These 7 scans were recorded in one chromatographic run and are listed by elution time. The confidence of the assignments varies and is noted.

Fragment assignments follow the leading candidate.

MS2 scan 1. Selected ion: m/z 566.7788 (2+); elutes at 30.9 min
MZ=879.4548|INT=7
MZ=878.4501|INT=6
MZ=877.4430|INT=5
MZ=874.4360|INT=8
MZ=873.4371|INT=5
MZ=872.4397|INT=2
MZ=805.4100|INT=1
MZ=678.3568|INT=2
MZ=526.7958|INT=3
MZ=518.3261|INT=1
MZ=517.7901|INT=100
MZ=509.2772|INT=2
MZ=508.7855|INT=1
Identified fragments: no ion series assigned
Likeliest peptide: no peptide assigned

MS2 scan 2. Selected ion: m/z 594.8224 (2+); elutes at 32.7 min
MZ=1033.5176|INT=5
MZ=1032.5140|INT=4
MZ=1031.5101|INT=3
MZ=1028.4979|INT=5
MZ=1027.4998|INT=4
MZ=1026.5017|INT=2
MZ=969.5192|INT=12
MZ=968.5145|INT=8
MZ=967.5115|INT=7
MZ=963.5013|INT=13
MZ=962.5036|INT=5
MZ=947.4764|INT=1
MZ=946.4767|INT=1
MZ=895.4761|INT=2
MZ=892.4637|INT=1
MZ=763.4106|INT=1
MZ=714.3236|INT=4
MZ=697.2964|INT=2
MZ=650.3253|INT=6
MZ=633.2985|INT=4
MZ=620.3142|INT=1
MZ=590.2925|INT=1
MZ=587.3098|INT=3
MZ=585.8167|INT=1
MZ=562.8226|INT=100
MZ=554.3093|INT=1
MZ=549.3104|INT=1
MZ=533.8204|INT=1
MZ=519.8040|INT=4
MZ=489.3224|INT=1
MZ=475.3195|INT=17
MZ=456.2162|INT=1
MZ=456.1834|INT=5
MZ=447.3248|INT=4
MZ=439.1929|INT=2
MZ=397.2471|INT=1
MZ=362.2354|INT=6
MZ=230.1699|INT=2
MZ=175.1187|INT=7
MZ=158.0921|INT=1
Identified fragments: 562.8226: parent-CH4SO 2+, 475.3195: b2, 175.1187: y1, 650.3253: y6-CH4SO, 362.2354: b1, 714.3236: y6, 447.3248: a2, 697.2964: y6-NH3, 585.8167: parent-H2O 2+, 158.0921: y1-NH3, 763.4106: y7-CH4SO
Likeliest peptide: [TMTpro]-GLPPS[Dehydrated]M[Oxidation]ER
Assignment confidence: 0.35
Other contenders: nothing close

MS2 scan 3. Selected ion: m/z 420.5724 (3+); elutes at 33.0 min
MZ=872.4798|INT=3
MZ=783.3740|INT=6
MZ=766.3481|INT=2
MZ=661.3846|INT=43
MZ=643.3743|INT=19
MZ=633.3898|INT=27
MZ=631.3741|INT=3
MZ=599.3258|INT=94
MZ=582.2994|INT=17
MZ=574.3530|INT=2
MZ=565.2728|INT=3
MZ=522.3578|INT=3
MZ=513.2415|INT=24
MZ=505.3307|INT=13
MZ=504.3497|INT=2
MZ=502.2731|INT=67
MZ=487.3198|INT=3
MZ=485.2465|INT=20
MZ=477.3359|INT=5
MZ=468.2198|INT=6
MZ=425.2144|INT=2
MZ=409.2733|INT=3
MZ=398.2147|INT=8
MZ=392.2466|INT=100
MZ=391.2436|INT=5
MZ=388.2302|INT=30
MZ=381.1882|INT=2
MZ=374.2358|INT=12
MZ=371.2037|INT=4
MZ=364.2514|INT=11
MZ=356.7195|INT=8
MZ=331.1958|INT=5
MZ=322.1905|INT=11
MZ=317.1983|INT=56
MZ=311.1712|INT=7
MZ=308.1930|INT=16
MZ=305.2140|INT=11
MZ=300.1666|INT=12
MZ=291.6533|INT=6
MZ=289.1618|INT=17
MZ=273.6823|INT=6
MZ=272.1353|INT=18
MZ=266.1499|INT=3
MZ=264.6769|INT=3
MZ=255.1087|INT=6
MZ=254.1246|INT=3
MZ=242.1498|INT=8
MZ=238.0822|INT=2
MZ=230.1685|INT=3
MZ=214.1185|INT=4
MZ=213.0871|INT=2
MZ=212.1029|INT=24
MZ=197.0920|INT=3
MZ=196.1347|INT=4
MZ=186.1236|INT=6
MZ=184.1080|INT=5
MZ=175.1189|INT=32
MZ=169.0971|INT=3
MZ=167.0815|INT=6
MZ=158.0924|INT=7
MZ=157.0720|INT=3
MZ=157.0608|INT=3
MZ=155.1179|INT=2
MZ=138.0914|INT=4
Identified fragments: 392.2466: b1, 599.3258: y5, 502.2731: y4, 661.3846: b4, 175.1189: y1, 388.2302: y3, 633.3898: a4, 212.1029: internal PN, 485.2465: y4-NH3, 643.3743: b4-H2O, 272.1353: y2-NH3, 582.2994: y5-NH3, 289.1618: y2, 505.3307: b2, 300.1666: y5 2+, 305.2140: cleaved tag, 364.2514: a1, 158.0924: y1-NH3, 311.1712: internal PNV, 291.6533: y5-NH3 2+, 186.1236: internal NV-CO, 477.3359: a2, 184.1080: internal PN-CO, 371.2037: y3-NH3, 214.1185: internal NV, 487.3198: b2-H2O, 157.0608: internal S[Dehydrated]S, 872.4798: b6, 425.2144: internal PNVN, 574.3530: b3
Likeliest peptide: [TMTpro]-SIS[Dehydrated]SPNVNR
Assignment confidence: 0.50
Other contenders: [TMTpro]-SISS[Dehydrated]PNVNR (confidence 0.35)
The peaks do not settle the modification site.

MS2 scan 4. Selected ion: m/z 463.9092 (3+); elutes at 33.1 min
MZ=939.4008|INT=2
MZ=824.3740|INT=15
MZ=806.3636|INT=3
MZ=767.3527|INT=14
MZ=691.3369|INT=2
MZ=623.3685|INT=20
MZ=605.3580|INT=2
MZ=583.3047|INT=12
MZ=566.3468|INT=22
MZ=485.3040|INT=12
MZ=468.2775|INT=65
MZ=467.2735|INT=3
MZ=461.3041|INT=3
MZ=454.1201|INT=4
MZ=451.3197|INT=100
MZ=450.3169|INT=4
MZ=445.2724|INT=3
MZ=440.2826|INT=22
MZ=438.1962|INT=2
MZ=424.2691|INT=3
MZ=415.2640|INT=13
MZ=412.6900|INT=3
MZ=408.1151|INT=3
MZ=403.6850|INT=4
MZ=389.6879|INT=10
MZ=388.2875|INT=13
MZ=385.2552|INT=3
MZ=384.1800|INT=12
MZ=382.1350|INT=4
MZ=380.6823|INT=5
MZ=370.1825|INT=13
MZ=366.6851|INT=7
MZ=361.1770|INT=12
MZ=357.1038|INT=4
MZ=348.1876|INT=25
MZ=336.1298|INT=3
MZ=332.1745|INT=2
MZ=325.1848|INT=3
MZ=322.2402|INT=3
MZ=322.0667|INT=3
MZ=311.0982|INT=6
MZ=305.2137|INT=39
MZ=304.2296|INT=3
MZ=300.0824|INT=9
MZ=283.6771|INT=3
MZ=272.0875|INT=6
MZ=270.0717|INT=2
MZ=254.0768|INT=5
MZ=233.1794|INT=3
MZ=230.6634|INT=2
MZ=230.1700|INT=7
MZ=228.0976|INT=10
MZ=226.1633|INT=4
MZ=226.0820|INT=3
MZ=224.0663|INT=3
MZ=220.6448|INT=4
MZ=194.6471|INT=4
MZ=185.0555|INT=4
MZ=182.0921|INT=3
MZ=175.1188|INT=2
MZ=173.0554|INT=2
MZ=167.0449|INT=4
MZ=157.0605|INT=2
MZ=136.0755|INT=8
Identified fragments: 451.3197: y1, 468.2775: b1, 305.2137: cleaved tag, 440.2826: a1, 566.3468: y2, 623.3685: y3, 824.3740: b5, 767.3527: b4, 583.3047: b2, 300.0824: internal DS[Dehydrated]D, 136.0755: imm(Y), 357.1038: internal DS[Dehydrated]DG, 226.1633: y1 2+, 167.0449: internal DS[Dehydrated]-H2O, 185.0555: internal DS[Dehydrated], 283.6771: y2 2+, 806.3636: b5-H2O, 157.0605: internal DS[Dehydrated]-CO, 939.4008: b6, 605.3580: y3-H2O, 173.0554: internal DG
Likeliest peptide: [TMTpro]-YDS[Dehydrated]DGDK[TMTpro]
Assignment confidence: 0.80
Other contenders: [TMTpro]-YDSD[Dehydrated]GDK[TMTpro] (confidence 0.05)
The peaks do not settle the modification site.

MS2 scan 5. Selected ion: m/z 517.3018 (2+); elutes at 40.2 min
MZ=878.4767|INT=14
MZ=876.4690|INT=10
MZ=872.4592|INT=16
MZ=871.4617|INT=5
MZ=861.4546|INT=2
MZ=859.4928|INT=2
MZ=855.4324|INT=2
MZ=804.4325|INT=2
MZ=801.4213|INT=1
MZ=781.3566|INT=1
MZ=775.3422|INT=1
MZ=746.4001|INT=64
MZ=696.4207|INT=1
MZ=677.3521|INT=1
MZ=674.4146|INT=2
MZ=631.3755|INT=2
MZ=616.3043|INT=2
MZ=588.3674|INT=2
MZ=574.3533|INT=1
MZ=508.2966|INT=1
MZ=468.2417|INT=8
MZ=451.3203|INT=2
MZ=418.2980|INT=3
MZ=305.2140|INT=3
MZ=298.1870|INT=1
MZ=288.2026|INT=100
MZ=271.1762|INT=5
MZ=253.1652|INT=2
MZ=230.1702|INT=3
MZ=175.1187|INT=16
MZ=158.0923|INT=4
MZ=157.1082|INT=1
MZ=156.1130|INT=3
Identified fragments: 288.2026: y2, 746.4001: b5, 175.1187: y1, 271.1762: y2-NH3, 158.0923: y1-NH3, 305.2140: cleaved tag, 418.2980: b1, 631.3755: b4, 616.3043: y6, 508.2966: parent-H2O 2+, 157.1082: y1-H2O, 574.3533: b3
Likeliest peptide: [TMTpro]-LSS[Dehydrated]GDLR
Assignment confidence: 0.45
Other contenders: [TMTpro]-LS[Dehydrated]SGDLR (confidence 0.40)
The peaks do not settle the modification site.

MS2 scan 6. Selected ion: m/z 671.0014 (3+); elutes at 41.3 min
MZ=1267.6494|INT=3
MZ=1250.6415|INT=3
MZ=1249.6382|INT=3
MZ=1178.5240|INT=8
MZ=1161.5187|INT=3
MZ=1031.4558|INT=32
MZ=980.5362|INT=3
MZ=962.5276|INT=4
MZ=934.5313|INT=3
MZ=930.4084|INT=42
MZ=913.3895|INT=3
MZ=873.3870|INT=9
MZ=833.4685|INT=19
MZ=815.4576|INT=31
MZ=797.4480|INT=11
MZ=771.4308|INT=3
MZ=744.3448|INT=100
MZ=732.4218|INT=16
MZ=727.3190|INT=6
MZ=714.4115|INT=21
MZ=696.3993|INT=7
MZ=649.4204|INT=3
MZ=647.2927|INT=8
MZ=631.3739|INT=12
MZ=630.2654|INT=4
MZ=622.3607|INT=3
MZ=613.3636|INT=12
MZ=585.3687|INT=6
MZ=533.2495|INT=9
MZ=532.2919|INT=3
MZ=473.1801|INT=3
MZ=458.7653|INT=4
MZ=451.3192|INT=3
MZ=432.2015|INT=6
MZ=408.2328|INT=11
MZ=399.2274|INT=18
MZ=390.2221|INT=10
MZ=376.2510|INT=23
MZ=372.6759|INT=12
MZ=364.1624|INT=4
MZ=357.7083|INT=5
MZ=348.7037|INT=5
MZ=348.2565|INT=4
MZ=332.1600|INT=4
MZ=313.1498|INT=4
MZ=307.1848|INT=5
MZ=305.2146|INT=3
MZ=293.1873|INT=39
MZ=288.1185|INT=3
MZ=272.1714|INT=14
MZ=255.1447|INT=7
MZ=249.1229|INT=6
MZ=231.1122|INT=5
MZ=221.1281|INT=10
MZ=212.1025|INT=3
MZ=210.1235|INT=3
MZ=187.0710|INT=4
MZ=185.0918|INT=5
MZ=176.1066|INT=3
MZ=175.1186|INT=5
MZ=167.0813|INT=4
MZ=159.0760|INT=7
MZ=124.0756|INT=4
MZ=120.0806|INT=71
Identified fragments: 744.3448: y6, 120.0806: imm(F), 930.4084: y8, 1031.4558: y9, 815.4576: b6-H2O, 376.2510: b1, 714.4115: b5-H2O, 833.4685: b6, 732.4218: b5, 272.1714: y2, 613.3636: b4-H2O, 372.6759: y6 2+, 631.3739: b4, 221.1281: internal TF-CO, 873.3870: y7, 533.2495: y4, 647.2927: y5, 1178.5240: y10, 255.1447: y2-NH3, 159.0760: internal TG, 432.2015: y3, 249.1229: internal TF, 727.3190: y6-NH3, 175.1186: y1, 231.1122: internal TF-H2O, 962.5276: b7-H2O, 364.1624: y6-NH3 2+, 348.2565: a1, 187.0710: internal GE, 313.1498: internal PNT, 630.2654: y5-NH3, 212.1025: internal PN, 288.1185: internal TGE, 980.5362: b7, 1250.6415: b10-H2O isotope, 473.1801: internal PNTC[Carbamidomethyl], 305.2146: cleaved tag, 1267.6494: b10, 913.3895: y8-NH3, 1249.6382: b10-H2O
Likeliest peptide: [TMTpro]-ASS[Dehydrated]VTTFTGEPNTC[Carbamidomethyl]PR
Assignment confidence: 0.45
Other contenders: [TMTpro]-AS[Dehydrated]SVTTFTGEPNTC[Carbamidomethyl]PR (confidence 0.45)
The peaks do not settle the modification site.

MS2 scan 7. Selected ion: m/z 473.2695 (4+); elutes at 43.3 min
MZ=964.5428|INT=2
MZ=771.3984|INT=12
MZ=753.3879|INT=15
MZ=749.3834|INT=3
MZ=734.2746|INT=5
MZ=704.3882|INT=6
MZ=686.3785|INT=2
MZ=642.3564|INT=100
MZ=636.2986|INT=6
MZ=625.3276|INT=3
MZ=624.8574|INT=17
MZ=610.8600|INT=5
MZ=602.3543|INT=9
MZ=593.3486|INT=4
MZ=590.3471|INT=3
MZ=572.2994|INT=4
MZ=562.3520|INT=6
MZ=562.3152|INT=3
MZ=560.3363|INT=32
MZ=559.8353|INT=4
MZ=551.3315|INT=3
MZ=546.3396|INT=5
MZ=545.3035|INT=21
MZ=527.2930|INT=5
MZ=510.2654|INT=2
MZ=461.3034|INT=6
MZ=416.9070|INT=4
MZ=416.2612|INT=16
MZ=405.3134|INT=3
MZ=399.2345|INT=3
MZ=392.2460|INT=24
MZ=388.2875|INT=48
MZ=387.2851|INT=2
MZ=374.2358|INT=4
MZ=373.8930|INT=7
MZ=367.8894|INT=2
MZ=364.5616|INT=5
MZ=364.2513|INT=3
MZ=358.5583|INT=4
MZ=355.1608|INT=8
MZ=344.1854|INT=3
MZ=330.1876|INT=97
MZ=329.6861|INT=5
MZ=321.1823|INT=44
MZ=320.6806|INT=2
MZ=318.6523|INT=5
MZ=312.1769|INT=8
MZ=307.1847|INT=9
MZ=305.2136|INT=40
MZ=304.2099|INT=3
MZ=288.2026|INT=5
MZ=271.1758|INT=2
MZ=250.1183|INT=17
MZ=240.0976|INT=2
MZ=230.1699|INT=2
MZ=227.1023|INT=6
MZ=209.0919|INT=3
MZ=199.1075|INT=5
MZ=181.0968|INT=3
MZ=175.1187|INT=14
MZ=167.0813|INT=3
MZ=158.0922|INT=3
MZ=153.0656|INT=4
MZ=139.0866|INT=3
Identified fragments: 642.3564: y5, 305.2136: cleaved tag, 560.3363: b5 2+, 392.2460: b1, 545.3035: y4, 624.8574: b6 2+, 416.2612: y3, 753.3879: y6-H2O, 175.1187: y1, 771.3984: y6, 602.3543: y7 2+, 355.1608: internal PEQ, 562.3520: internal K[TMTpro]E, 227.1023: internal EP, 199.1075: internal EP-CO, 288.2026: y2, 527.2930: y4-H2O, 593.3486: y7-H2O 2+, 572.2994: b3-H2O, 158.0922: y1-NH3, 551.3315: b5-H2O 2+, 167.0813: internal S[Dehydrated]P, 399.2345: y3-NH3, 625.3276: y5-NH3, 209.0919: internal EP-H2O, 562.3152: a3, 139.0866: internal S[Dehydrated]P-CO, 364.2513: a1, 271.1758: y2-NH3
Likeliest peptide: [TMTpro]-SES[Dehydrated]PK[TMTpro]EPEQLR
Assignment confidence: 0.75
Other contenders: [TMTpro]-S[Dehydrated]ESPK[TMTpro]EPEQLR (confidence 0.10)
The peaks do not settle the modification site.

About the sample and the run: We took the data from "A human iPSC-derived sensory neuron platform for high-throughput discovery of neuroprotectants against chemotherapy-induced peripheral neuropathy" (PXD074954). The biological source of the sample is Homo sapiens. Digestion: trypsin. The measurements used Orbitrap Ascend as the mass spectrometer and HCD for fragmentation.